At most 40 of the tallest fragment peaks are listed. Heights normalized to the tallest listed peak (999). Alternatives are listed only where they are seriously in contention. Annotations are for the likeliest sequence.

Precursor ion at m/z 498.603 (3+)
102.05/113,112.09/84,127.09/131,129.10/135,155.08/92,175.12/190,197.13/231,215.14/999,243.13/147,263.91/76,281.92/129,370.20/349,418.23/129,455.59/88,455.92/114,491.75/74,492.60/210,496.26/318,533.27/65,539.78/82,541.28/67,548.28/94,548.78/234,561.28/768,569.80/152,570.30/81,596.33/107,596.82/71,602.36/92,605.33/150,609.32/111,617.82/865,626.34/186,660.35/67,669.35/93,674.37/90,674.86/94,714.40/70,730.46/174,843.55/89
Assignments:
a2 215.14
y11-NH3++ 617.82
y10-NH3++ 561.28
y6++ 370.20
y4 496.26
prec-H2O+++ 492.60
y1 175.12
y11++ 626.34
y10++ 569.80
b2 243.13
y12+++ iso1 455.92
a1 102.05
y12-NH3++ 674.37
y12+++ 455.59
immonium R-NH3 112.09
b10-NH3++ 539.78
b12++ 660.35
y9++ 541.28
Proposed sequence: EIIGGRESRPHSR
ID confidence: 99%
Close rivals: -
Mods: none
Calculated mass: 1492.7859 Da
Bond coverage: 7 of 12
Protein match: Cathepsin G (CTSG, P08311)
Position in protein: 20-32
Organism: Homo sapiens
Order not shown by the fragments: G5-E7, S8-R9, P10-S12

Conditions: Sampled organism(s): Homo sapiens. Sample conditions: material: peripheral blood mononuclear cells; clinical group: acute myeloid leukemia; extract: HLA-bound peptides (immunoprecipitation). The spectra come from peptides that were not subjected to protease digestion. Fragmentation = HCD.